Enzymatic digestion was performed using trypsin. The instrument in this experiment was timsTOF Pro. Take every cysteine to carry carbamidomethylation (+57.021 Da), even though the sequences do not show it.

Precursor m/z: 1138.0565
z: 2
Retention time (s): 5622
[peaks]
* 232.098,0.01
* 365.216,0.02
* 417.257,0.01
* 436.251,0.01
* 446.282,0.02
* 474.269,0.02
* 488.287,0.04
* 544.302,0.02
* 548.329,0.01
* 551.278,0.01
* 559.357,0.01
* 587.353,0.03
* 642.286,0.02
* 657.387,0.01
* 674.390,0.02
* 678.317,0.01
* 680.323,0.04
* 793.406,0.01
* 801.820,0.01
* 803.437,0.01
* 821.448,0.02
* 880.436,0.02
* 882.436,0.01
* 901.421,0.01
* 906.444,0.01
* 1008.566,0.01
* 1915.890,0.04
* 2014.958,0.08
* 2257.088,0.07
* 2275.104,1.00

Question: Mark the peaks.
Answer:
365.22: y(3)
436.25: y(4)
474.27: b(5)
551.28: y(5)
559.36: a(6)
587.35: b(6)
674.39: b(7)
680.32: y(6)
793.41: y(7)
803.44: b(8)-H2O
821.45: b(8)
880.44: y(8)
901.42: y(16)++
1915.89: y(18)
2014.96: y(19)
2275.10: prec

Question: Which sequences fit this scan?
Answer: LFVGGLSFDTTEQSLEDAFAK 99%

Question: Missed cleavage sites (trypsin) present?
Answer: The peptide contains none.